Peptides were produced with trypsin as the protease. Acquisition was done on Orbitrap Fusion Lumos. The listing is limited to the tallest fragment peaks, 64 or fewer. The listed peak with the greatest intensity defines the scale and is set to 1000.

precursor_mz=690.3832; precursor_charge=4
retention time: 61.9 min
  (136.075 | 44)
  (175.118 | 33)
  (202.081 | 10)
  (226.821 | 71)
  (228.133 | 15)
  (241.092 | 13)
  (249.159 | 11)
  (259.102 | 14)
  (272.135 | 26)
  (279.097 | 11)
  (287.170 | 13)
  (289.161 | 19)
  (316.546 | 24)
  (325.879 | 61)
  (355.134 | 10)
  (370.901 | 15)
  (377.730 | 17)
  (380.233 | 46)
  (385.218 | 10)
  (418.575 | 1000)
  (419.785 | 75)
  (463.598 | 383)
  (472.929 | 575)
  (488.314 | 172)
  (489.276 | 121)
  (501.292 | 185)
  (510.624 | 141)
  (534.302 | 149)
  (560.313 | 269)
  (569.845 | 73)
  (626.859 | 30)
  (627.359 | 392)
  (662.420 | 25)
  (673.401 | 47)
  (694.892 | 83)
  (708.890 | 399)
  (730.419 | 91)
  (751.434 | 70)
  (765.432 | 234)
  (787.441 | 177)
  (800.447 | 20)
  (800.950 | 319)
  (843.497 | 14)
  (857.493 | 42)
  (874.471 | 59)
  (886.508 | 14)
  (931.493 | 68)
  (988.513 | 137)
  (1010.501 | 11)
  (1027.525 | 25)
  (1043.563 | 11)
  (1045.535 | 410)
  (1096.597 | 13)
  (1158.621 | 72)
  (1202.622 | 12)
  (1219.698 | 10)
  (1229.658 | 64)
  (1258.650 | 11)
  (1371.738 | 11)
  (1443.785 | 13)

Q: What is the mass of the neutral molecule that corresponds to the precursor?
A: 2757.504 Da, calculated as (m/z − 1.00728) × 4.

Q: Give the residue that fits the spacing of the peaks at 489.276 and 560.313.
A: Subtraction gives 71.037, which matches the residue mass of alanine (A) (71.037).

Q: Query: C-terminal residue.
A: It is arginine (R).

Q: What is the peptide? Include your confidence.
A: [+304.2071]-TK[+304.2071]HYDYIAIGGGSGGIASINR - confident, 99%

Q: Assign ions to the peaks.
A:
* 136.075 = Imm-Y
* 175.118 = y1
* 202.081 = int. GGS
* 228.133 = int. IN
* 259.102 = int. GGGS
* 272.135 = y2-NH3
* 279.097 = int. YD
* 289.161 = y2
* 325.879 = b3^3
* 380.233 = b4^3
* 385.218 = y3-NH3
* 418.575 = b5^3
* 419.785 = b2^2
* 472.929 = b6^3
* 488.314 = b3^2
* 489.276 = y4
* 510.624 = b7^3
* 534.302 = b8^3
* 560.313 = y5
* 569.845 = b4^2
* 627.359 = b5^2
* 673.401 = y6
* 708.890 = b6^2
* 730.419 = y7
* 765.432 = b7^2
* 787.441 = y8
* 800.950 = b8^2
* 857.493 = b9^2
* 874.471 = y9
* 931.493 = y10
* 988.513 = y11
* 1027.525 = y12-H2O
* 1043.563 = b15^2
* 1045.535 = y12
* 1158.621 = y13
* 1229.658 = y14

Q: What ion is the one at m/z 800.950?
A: For m/z 800.950, the assignment is b8^2: the first 8 residues (TKHYDYIA), charge 2+.

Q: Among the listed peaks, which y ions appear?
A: y1, y2, y4, y5, y6, y7, y8, y9, y10, y11, y12, y13 and y14.